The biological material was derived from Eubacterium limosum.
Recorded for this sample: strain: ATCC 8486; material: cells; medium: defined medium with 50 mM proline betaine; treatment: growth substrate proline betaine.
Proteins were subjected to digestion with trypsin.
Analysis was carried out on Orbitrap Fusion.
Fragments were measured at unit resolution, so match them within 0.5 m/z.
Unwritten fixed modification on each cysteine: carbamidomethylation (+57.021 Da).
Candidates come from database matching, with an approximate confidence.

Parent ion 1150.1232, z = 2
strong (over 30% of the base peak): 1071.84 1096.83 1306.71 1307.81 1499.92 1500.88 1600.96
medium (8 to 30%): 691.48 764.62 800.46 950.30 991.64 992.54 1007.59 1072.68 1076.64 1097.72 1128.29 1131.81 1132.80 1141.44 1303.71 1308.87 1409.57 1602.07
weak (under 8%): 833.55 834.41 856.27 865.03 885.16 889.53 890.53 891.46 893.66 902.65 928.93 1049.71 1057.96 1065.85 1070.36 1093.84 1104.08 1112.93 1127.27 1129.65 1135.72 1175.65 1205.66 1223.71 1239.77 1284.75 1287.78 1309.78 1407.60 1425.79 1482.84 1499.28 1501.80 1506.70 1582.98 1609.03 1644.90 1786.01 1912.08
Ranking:
- IATDIGKTPVQVNEAAGFVVNR [0.99]
Modified residues: none
Molecular formula: C101H167N29O32
Mass error: -0.6 ppm
Share of listed intensity explained: 37%
Bonds covered: 13 of 21
Protein match: 3-hydroxybutyryl-CoA dehydrogenase (B2M23_01185, A0AAC9QR95)
Species: Eubacterium limosum
Annotation: y(6) (691.48), y(8) (833.55), y(10) (1076.64), y(11) (1175.65), y(12) (1303.71), y(14) (1499.92), y(15) (1600.96), y(16)^2 (865.03), y(17) (1786.01), y(17)^2 (893.66), y(18)^2 (950.30), y(19)^2 (1007.59), y(21)^2 (1093.84), b(8) (800.46), b(12) (1223.71), b(16) (1609.03), b(19) (1912.08), y(14)-NH3 (1482.84), y(15)-H2O (1582.98), prec-H2O^2 (1141.44), y(8) 13C (834.41), y(14) 13C (1500.88), y(15) 13C (1602.07)